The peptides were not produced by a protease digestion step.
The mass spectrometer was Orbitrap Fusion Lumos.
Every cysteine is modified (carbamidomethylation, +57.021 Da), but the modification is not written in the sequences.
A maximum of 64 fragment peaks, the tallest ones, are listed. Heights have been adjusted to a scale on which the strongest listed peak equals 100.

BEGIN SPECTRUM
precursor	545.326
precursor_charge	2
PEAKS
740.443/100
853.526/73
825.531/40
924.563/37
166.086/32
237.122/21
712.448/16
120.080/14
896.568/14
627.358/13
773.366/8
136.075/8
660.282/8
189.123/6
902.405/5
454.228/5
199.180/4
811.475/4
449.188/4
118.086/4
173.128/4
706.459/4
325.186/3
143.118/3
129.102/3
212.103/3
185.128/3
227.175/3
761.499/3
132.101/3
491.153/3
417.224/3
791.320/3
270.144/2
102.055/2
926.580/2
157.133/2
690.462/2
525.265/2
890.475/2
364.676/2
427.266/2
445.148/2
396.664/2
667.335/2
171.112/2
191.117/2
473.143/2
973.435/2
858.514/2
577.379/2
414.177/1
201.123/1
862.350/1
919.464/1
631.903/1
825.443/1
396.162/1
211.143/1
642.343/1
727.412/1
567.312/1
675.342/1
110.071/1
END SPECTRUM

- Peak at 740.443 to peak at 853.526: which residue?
  The gap equals 113.083 and corresponds to leucine or isoleucine (L/I), which has a residue mass of 113.084.

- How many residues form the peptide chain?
  Peptide length = 9 residues.

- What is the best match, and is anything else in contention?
  YPRPLLIAF
Probability correct: 0.99

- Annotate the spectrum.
  166.086 is y1, 237.122 is y2, 926.580 is y8, 417.224 is b3, 627.358 is b5, 740.443 is b6, 853.526 is b7, 427.266 is b7²⁺, 924.563 is b8, 712.448 is a6, 825.531 is a7, 896.568 is a8, 157.133 is int. IA-CO, 185.128 is int. IA, 199.180 is int. LL-CO, 211.143 is int. PL, 227.175 is int. LL, 577.379 is int. PRPLL, 690.462 is int. PRPLLI, 120.080 is F immonium, 136.075 is Y immonium

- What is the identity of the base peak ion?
  mz=740.443; ion=b6; description=the first 6 residues (YPRPLL), charge 1+

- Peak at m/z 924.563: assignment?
  m/z 924.563 = b8; the first 8 residues (YPRPLLIA), charge 1+.

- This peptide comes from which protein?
  Protein orai-2 (ORAI2, Q96SN7, Homo sapiens), residues 89 to 97.